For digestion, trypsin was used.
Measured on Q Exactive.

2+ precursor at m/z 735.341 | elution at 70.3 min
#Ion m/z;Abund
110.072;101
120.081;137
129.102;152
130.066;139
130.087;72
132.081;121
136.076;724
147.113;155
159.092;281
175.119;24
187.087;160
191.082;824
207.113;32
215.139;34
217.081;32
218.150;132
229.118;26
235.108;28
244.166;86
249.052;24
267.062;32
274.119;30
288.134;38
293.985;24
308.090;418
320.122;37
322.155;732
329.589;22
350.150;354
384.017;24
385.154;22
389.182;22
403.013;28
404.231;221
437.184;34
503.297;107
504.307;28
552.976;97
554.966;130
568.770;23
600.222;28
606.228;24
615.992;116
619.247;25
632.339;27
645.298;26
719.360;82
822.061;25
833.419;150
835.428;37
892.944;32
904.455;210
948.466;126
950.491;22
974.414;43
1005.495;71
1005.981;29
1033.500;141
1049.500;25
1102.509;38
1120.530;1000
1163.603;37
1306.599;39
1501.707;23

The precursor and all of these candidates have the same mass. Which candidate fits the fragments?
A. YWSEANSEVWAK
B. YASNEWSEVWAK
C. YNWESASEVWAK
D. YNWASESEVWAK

A. The number of matched b and y ions is 13 for A, 8 for B, 7 for C and 7 for D.

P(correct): 99%
Ions assigned: 129.102 y1-H2O, 130.087 y1-NH3, 136.076 Y immonium, 147.113 y1, 159.092 W immonium, 217.081 int. SE, 218.150 y2, 229.118 int. EV, 274.119 int. WS, 322.155 a2, 350.150 b2, 404.231 y3, 437.184 b3, 503.297 y4, 619.247 b5-H2O, 632.339 y5, 645.298 y11-NH3++, 719.360 y6, 833.419 y7, 904.455 y8, 1033.500 y9, 1102.509 y10-H2O, 1120.530 y10, 1306.599 y11